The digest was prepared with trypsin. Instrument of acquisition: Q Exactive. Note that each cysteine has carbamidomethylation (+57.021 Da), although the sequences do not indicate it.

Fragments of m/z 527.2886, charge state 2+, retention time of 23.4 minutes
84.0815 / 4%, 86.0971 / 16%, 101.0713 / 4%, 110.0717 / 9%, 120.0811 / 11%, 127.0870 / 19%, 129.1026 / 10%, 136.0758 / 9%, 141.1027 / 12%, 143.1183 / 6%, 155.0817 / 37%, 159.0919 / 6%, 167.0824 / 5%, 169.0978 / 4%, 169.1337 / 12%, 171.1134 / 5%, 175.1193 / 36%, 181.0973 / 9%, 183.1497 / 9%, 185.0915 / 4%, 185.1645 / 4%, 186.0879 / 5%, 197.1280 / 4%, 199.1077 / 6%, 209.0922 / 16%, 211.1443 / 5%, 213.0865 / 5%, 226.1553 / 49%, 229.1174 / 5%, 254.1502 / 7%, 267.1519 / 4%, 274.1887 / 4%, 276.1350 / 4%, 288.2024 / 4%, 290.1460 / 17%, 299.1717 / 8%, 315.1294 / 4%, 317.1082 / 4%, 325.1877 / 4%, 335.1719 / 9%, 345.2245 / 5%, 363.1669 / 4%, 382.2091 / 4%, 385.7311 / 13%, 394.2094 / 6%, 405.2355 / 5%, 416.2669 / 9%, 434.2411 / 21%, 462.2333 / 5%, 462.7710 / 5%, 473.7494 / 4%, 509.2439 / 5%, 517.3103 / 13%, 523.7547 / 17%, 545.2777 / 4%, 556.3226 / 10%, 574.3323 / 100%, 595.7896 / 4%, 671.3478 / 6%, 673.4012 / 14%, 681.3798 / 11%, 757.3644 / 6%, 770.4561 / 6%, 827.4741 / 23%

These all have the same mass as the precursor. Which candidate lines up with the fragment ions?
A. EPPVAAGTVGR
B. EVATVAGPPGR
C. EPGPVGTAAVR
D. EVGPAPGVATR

The answer is EPGPVGTAAVR, option C. Number of matched b and y ions: 3 for A, 3 for B, 11 for C and 3 for D.

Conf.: high
What each peak is: y1 at 175.1193 | a2 at 199.1077 | b2-H2O at 209.0922 | internal GPV at 254.1502 | y2 at 274.1887 | y3 at 345.2245 | b4-H2O at 363.1669 | y8++ at 385.7311 | y9-H2O++ at 405.2355 | y4 at 416.2669 | b5-H2O at 462.2333 | y10++ at 462.7710 | y5 at 517.3103 | y6-H2O at 556.3226 | y6 at 574.3323 | y7 at 673.4012 | y8 at 770.4561 | y9 at 827.4741